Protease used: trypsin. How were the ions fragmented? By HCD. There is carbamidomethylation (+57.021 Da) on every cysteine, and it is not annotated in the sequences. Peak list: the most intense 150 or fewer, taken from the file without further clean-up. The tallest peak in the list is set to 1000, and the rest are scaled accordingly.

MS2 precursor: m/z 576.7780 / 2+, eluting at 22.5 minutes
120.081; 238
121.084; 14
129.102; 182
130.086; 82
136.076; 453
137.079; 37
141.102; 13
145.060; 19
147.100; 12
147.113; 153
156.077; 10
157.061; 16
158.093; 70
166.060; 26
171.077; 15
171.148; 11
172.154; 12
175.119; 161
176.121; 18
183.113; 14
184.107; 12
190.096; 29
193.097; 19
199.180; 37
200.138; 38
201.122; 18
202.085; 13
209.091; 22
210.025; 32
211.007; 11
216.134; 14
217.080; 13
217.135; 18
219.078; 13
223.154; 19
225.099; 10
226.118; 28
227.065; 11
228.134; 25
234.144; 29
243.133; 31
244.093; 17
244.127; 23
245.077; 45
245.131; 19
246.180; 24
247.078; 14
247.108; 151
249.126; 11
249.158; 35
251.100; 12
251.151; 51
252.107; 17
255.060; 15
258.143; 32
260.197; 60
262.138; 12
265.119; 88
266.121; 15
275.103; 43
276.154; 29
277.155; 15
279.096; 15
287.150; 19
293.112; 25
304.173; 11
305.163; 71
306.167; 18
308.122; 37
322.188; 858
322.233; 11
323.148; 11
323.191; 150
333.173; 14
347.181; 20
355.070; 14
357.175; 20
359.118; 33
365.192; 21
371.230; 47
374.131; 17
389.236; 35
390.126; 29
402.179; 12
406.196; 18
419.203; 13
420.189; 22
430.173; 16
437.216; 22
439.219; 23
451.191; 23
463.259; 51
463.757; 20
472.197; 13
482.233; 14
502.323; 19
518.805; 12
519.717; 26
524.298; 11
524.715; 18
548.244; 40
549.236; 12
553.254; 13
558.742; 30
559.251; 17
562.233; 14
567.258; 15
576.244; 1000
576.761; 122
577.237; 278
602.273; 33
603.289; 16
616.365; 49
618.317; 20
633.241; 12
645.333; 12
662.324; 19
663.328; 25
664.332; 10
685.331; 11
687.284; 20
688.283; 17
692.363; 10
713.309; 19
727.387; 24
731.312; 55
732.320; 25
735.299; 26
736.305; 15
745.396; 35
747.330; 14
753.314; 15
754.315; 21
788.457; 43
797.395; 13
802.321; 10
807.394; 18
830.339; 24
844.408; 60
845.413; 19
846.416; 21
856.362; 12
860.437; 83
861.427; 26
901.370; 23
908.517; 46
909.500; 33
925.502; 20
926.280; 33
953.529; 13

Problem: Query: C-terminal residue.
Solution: It is lysine (K).

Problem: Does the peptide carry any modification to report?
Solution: Modifications to report: none.

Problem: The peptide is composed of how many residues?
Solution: Length: 9 residues.

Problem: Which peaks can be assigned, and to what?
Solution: y(1) +K 147.11, y(2) +L 260.20, y(3) +E 389.24, y(4) +I 502.32, y(5) +N 616.37, y(6) +E 745.40, y(7) +D 860.44, b(2) +EY 293.11, y(1)-H2O 129.10, y(1)-NH3 130.09, y(3)-H2O 371.23, y(6)-H2O 727.39, b(2)-H2O 275.10, b(3)-H2O 390.13, a(2) 265.12, ENI internal 357.18, DEN internal 359.12, immonium Y 136.08, immonium Y+i 137.08, a(2)+i 266.12

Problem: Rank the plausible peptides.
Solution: EYDENIELK
Assignment confidence: very strong

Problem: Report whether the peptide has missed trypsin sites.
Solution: It has none.

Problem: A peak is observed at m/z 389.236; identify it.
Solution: The peak at m/z 389.236 is y(3): the last 3 residues (ELK), charge 1+.

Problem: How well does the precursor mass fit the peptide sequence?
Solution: The calculated m/z comes out at 576.7746, for an error of +5.9 ppm.